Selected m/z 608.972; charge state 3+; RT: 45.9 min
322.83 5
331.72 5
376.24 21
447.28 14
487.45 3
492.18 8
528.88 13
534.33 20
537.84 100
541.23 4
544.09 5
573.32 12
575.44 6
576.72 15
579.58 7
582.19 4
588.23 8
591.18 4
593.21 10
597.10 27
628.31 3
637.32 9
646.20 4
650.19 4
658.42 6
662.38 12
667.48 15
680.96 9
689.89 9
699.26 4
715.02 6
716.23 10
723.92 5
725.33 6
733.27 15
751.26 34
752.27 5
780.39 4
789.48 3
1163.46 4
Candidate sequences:
1) SC[Carbamidomethyl]MLTGTPESVQSAK[TMT6plex], probability 99%
PTMs: carbamidomethylation on C2 and a TMT 6/10/11-plex tag on K15 | Formula: C72[13C]4H130N19[15N]O27S2 | Share of listed intensity explained: 82% | Backbone bonds with an ion: 10 of 14 | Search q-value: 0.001 | Species: Homo sapiens | Precursor neutral mass: 1823.894 Da | Order not shown by the fragments: S1-C2, P8-V11
Peak annotations: 537.84 (y8²⁺); 751.26 (b7); 376.24 (y1); 534.33 (y3); 733.27 (b7-H2O); 667.48 (y11²⁺); 447.28 (y2); 528.88 (y8-H2O²⁺); 662.38 (y4); 573.32 (b11-H2O²⁺); 593.21 (b5); 716.23 (b14-H2O²⁺); 680.96 (b13-H2O²⁺); 689.89 (b13²⁺); 637.32 (b12-H2O²⁺); 492.18 (b4); 588.23 (y9²⁺); 725.33 (b14²⁺); 658.42 (y11-H2O²⁺); 715.02 (y12-H2O²⁺); 331.72 (y4²⁺); 723.92 (y12²⁺); 752.27 (b7 M+1); 646.20 (b12²⁺); 1163.46 (b11); 780.39 (y13-H2O²⁺); 582.19 (b11²⁺); 650.19 (b6); 789.48 (y13²⁺)

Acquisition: The sample was taken from Homo sapiens. Sample details: run type: fraction series; strain: Jurkat; material: cells; health: T-cell acute lymphoblastic leukemia cell line; time: 4 hours; tmt channels: vehicle (DMSO) x3, ALV1 1 µM, ALV2 1 µM; fraction: 5. Proteins were cut into peptides with trypsin. How were the spectra acquired? On Orbitrap Fusion Lumos, using CID. Fragment masses are of low resolution, good to about 0.5 m/z.